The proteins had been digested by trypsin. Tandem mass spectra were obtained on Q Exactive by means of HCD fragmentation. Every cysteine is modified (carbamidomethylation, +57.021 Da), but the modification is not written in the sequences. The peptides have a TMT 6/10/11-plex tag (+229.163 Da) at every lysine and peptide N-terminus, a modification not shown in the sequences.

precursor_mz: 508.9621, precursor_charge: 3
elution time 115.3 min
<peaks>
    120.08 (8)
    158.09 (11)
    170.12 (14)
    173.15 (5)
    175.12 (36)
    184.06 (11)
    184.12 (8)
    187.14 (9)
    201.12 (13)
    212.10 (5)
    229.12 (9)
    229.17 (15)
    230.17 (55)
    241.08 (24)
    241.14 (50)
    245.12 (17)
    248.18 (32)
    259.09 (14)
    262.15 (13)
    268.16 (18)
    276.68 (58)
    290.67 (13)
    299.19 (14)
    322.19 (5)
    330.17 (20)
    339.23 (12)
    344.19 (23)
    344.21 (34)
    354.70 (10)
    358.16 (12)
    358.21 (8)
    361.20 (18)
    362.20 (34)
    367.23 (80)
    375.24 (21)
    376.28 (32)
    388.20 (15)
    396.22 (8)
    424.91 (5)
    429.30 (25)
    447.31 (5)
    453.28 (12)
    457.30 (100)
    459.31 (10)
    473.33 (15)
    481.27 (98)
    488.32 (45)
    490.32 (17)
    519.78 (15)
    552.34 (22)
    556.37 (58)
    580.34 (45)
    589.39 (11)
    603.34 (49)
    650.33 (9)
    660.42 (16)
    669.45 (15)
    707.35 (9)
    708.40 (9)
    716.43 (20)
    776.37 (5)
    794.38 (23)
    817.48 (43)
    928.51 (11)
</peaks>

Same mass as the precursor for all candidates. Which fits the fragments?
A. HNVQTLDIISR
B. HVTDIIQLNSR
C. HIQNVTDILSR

Select A (HNVQTLDIISR). Looking at matched b and y ions, we get 15 for A, 4 for B and 7 for C.

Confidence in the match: high
Peak annotations:
175.12,y1
262.15,y2
375.24,y3
488.32,y4
603.34,y5
716.43,y6
817.48,y7
367.23,b1
184.12,b1++
481.27,b2
241.14,b2++
580.34,b3
290.67,b3++
708.40,b4
354.70,b4++
158.09,y1-NH3
245.12,y2-NH3
358.21,y3-NH3
928.51,y8-NH3
396.22,b5-H2O++
339.23,a1
453.28,a2
552.34,a3
201.12,internal-IS
229.12,internal-LD
330.17,internal-TLD
230.17,tag ion